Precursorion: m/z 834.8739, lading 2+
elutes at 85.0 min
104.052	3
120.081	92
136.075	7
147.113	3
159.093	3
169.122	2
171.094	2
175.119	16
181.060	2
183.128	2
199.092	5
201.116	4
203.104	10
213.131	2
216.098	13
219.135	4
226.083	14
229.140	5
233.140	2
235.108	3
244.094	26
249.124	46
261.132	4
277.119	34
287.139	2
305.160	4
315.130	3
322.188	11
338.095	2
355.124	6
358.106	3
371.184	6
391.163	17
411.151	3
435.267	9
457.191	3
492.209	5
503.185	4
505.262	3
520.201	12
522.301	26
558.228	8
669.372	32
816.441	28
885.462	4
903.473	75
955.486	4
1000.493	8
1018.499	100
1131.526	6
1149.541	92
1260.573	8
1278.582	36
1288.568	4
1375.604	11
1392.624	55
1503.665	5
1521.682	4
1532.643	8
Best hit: FENEMDSFFSLFR [0.99]
Modifications: none | Calculated monoisotopic mass: 1667.7290 Da | Mass error: +2.5 ppm | Explained intensity: 87% | Bonds covered: 12 of 12 | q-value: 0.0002
Identified fragments:
ion	m/z
imm. M	104.052
imm. F	120.081
y1	175.119
int. EN-CO	216.098
int. EN-H2O	226.083
int. SF	235.108
int. EN	244.094
a2	249.124
b2	277.119
y2-NH3	305.160
y2	322.188
b3	391.163
y3	435.267
a4	492.209
b4	520.201
y4	522.301
y5	669.372
y6	816.441
y7-H2O	885.462
y7	903.473
y8-H2O	1000.493
y8	1018.499
y9-H2O	1131.526
y9	1149.541
y10-H2O	1260.573
y10	1278.582
y11-NH3	1375.604
y11	1392.624
y12-H2O	1503.665
y12	1521.682

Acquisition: Proteins were subjected to digestion with trypsin.